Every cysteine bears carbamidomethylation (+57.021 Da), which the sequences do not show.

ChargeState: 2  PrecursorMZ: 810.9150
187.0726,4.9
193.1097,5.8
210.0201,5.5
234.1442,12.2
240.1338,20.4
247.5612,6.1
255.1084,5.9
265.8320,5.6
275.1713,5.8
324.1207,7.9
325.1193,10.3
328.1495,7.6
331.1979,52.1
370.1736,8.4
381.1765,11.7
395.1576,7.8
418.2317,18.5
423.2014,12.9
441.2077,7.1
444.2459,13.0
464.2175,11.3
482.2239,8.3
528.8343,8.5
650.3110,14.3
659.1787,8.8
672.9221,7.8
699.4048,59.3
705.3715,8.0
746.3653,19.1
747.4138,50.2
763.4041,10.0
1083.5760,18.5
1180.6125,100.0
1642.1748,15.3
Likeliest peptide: AGGSPAPGPETPAISPSK [very likely, 90%]
Modifications: none | Error: -0.0 ppm | From protein: Deoxyuridine 5'-triphosphate nucleotidohydrolase, mitochondrial (DUT, P33316) | Location: 85-102 | Species: Homo sapiens | Neutral mass: 1619.815 Da | Residues the ladder does not order: A1-P5, G8-T11, P12-I14, S17-K18
Fragment assignments: y2 = 234.1442, y3 = 331.1979, y4 = 418.2317, y7 = 699.4048, y11 = 1083.5760, y12 = 1180.6125, b5 = 370.1736, b6 = 441.2077, b4-H2O = 255.1084, b6-H2O = 423.2014, internal PET = 328.1495, internal PGPE = 381.1765, internal PGPET = 482.2239

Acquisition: Species of origin: Homo sapiens. Conditions of this sample: strain: SupT1; material: whole-cell lysate; dataset: whole-cell proteome. Protease used: trypsin. Instrument used: Q Exactive. Processing: isotope clusters collapsed and converted to charge 1; other peaks left as measured.